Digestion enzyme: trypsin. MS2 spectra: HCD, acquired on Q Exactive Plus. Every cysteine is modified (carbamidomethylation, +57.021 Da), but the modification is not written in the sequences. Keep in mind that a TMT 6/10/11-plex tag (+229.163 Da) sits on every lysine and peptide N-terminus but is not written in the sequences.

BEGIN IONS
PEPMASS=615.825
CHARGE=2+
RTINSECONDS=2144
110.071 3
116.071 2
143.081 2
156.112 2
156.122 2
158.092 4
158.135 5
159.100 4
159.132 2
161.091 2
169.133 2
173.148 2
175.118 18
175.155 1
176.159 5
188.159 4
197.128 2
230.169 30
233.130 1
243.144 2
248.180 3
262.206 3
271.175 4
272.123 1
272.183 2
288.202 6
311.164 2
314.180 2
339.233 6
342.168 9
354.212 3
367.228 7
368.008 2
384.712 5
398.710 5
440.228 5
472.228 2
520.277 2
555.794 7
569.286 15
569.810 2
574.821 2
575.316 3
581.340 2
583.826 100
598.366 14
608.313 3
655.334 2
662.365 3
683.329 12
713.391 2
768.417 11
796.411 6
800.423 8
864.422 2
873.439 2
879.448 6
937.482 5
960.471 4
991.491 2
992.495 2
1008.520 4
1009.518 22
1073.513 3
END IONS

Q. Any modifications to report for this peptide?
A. Yes. On the peptide: oxidation on M6.

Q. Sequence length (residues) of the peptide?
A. Length: 8 residues.

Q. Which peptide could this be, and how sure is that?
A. {"HSDNIM[Oxidation]IR": "99%"}

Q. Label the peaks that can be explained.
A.
175.12  y1+ +R
288.20  y2+ +I
662.37  y5+ +NIM[Oxidation]
864.42  y7+ +SD
367.23  b1+ +H
569.29  b3+ +SD
683.33  b4+ +N
342.17  b4++
796.41  b5+ +I
398.71  b5++
472.23  b6++ +M[Oxidation]
158.09  y1-NH3+
271.18  y2-NH3+
598.37  y5-CH4SO+
713.39  y6-CH4SO+
800.42  y7-CH4SO+
879.45  b6-CH4SO+
339.23  a1+
655.33  a4+
768.42  a5+
583.83  p-CH4SO++
110.07  H immonium
230.17  whole tag

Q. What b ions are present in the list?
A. b1, b3, b4, b5 and b6.